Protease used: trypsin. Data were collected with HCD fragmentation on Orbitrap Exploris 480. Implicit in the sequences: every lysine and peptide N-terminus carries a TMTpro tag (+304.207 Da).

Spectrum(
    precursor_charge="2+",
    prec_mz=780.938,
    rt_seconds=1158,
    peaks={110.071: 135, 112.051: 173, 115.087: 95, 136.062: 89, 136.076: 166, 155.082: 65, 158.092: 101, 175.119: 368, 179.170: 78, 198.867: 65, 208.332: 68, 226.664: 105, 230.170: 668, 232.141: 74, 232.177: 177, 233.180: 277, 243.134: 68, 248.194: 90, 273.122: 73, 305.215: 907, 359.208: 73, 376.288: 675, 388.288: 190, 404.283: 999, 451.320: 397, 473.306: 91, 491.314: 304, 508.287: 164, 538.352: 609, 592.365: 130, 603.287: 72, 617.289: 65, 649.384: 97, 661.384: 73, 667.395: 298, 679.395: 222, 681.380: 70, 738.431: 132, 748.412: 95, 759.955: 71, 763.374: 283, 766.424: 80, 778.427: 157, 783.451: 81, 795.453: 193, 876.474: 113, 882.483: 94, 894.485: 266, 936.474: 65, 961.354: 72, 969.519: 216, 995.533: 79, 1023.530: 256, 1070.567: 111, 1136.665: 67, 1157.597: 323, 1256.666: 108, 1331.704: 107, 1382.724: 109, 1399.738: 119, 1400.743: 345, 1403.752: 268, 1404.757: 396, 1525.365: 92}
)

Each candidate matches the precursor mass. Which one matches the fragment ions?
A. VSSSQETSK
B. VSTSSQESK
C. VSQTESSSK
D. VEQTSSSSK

Answer: B, VSTSSQESK.

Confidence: 0.99
Peak labels: 451.320 y1, 538.352 y2, 667.395 y3, 795.453 y4, 882.483 y5, 969.519 y6, 1070.567 y7, 1157.597 y8, 404.283 b1, 491.314 b2, 592.365 b3, 679.395 b4, 766.424 b5, 894.485 b6, 1023.530 b7, 649.384 y3-H2O, 778.427 y4-NH3, 473.306 b2-H2O, 661.384 b4-H2O, 748.412 b5-H2O, 876.474 b6-H2O, 376.288 a1, 738.431 a5, 995.533 a7, 305.215 whole tag